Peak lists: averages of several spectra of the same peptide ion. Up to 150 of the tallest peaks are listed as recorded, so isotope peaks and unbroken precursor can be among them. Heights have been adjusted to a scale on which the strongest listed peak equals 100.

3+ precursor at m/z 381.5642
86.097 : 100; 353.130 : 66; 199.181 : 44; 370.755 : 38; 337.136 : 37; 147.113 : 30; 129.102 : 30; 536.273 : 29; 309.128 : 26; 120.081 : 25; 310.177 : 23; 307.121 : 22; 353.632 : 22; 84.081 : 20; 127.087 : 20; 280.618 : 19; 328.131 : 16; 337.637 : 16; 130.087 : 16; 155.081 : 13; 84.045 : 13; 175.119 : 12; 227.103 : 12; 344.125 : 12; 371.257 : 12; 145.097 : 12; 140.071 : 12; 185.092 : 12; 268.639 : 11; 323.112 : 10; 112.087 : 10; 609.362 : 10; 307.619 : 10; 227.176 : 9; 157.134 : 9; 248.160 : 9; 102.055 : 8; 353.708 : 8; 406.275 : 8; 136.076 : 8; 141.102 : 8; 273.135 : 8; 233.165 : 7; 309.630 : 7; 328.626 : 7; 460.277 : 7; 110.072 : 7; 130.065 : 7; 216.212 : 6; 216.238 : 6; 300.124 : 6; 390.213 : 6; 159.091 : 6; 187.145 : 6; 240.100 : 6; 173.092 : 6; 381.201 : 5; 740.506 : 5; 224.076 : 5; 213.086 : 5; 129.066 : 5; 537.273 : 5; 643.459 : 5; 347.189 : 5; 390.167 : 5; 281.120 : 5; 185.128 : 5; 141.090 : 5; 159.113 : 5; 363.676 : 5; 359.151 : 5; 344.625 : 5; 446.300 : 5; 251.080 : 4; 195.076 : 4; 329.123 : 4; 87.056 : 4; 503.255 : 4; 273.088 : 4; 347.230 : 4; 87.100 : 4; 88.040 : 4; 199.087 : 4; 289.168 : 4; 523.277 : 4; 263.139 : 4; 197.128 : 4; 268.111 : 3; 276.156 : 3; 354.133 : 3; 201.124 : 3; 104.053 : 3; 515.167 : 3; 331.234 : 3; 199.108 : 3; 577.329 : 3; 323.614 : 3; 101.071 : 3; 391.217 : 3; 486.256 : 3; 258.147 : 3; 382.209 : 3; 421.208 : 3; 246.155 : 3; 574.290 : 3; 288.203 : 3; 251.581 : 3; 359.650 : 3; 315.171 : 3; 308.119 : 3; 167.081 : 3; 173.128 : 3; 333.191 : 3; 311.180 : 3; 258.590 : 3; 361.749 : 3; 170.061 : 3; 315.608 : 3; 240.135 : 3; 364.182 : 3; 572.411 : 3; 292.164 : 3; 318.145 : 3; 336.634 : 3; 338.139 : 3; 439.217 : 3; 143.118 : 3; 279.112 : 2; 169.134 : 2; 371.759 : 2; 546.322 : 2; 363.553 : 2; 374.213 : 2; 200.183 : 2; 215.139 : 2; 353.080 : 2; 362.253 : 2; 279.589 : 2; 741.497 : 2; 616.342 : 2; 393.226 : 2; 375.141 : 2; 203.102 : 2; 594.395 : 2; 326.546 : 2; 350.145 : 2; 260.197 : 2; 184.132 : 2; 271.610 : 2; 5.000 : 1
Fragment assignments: 147.113 y1 +K, 260.197 y2 +L, 331.234 y3 +A, 572.411 y5 +LK, 643.459 y6 +A, 740.506 y7 +P, 370.755 y7++, 406.275 y8++ +A, 129.102 y1-H2O, 130.087 y1-NH3, 213.086 b2-H2O, 102.055 a1, 203.102 a2, 240.135 internal-APA, 594.395 internal-PALKAL, 84.045 immonium E-H2O, 84.081 immonium K-NH3, 86.097 immonium L/I, 87.100 immonium L/I 13C, 371.257 y7++ 13C, 371.759 y7++ 13C2, 741.497 y7 13C
Interpretation: ETTAPALKALK (prob. 99%)
Monoisotopic mass: 1141.6707 Da; Matched intensity: 26%; Organism: Escherichia coli; Order not fixed by the main ion series: E1-T3, L7-K8

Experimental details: Material from Escherichia coli was analysed. Fragmentation: HCD.